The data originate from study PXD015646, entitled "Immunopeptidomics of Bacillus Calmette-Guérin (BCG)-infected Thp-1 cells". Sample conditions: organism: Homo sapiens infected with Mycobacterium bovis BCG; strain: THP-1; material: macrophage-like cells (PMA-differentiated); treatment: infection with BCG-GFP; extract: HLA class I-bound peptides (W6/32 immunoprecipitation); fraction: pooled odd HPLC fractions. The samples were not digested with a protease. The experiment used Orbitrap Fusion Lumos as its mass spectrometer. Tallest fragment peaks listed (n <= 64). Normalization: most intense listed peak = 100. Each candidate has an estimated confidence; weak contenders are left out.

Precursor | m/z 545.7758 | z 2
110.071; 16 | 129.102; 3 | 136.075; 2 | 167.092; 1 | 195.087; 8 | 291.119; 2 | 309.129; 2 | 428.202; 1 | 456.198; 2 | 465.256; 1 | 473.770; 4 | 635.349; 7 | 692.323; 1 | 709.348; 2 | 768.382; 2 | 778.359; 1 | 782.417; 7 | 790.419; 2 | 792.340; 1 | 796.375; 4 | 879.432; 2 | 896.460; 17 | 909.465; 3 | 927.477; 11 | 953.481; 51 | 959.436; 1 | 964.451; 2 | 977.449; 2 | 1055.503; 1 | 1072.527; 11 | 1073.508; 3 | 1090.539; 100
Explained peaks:
110.071  immonium H
136.075  immonium Y
167.092  a2+
195.087  b2+
291.119  b3-H2O+
309.129  b3+
428.202  a4+
456.198  b4+
635.349  y5+
692.323  b6-NH3+
709.348  b6+
782.417  y6+
879.432  y7-NH3+
896.460  y7+
909.465  b8+
953.481  y8+
1090.539  prec+
Suggested sequence: HGNFPRLSY - near certain
Mods: none
Calculated mass: 1089.5356 Da
Precursor error: +1.3 ppm
Explained intensity: 82%
Bonds covered: 6 of 8
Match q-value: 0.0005
Protein match: Helicase-like transcription factor (HLTF, Q14527)
Protein positions: 22-30
Neutral mass: 1089.537 Da